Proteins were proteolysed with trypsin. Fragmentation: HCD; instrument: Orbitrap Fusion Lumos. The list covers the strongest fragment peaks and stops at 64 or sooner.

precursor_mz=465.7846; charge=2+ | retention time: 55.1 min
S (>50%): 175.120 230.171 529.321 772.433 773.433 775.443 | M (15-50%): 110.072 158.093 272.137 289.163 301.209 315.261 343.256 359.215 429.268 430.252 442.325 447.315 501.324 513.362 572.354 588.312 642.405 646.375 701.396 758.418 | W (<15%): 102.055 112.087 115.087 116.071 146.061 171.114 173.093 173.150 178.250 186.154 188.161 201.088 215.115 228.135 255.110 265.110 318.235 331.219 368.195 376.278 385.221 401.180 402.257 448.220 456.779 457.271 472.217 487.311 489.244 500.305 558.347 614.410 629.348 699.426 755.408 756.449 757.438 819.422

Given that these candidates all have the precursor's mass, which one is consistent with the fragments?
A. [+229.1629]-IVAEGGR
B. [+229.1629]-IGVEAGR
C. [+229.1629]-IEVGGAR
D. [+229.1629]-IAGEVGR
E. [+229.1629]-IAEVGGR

Chosen: A ([+229.1629]-IVAEGGR). In terms of matched b and y ions, the counts are 10 for A, 5 for B, 4 for C, 5 for D and 7 for E.

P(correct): 99%
Fragment matches:
230.17  tag ion
175.12  y1+
289.16  y3+
642.41  b4+
158.09  y1-NH3+
513.36  b3+
272.14  y3-NH3+
343.26  b1+
588.31  y6+
442.33  b2+
315.26  a1+
699.43  b5+
756.45  b6+
112.09  Imm-R-NH3
489.24  y5+
102.06  Imm-E
614.41  a4+
457.27  precursor-NH3++
215.12  y2-NH3+
472.22  y5-NH3+
456.78  precursor-H2O++
401.18  y4-NH3+